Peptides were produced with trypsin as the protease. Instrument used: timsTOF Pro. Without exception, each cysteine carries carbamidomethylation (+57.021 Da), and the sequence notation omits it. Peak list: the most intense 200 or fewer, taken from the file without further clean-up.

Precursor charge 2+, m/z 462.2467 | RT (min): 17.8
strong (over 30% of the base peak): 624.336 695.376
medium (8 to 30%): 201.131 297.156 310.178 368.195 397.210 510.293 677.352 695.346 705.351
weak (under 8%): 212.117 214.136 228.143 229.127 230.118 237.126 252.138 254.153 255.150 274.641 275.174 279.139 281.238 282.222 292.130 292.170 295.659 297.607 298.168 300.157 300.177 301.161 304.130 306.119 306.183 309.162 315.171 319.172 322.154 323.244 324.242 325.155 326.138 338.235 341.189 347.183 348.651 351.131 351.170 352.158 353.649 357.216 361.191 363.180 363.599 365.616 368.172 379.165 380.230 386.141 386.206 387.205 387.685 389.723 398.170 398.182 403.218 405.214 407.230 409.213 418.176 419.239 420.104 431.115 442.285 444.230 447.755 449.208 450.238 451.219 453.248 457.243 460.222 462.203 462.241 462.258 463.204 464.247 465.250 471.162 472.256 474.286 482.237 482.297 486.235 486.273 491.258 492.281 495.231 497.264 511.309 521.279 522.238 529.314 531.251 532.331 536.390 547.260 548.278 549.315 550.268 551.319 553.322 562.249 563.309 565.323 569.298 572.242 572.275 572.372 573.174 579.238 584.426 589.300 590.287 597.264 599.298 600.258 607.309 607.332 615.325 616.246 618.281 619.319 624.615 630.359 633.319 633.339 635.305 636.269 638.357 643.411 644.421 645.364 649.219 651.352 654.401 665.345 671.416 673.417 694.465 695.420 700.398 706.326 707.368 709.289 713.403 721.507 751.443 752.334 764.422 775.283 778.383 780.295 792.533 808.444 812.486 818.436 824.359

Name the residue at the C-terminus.
Lysine (K)

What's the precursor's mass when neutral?
922.479 Da, which is the difference m/z − 1.00728 multiplied by 2.

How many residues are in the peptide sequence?
8 residues in total.

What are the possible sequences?
DLANLSYK
Confidence in the match: 99%
Other possibilities: -

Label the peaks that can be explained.
mz,ion
300.157,b3
301.161,b3+i
310.178,y2
386.206,ANLS internal
397.210,y3
492.281,y4-H2O
510.293,y4
607.309,y5-NH3
624.336,y5
695.376,y6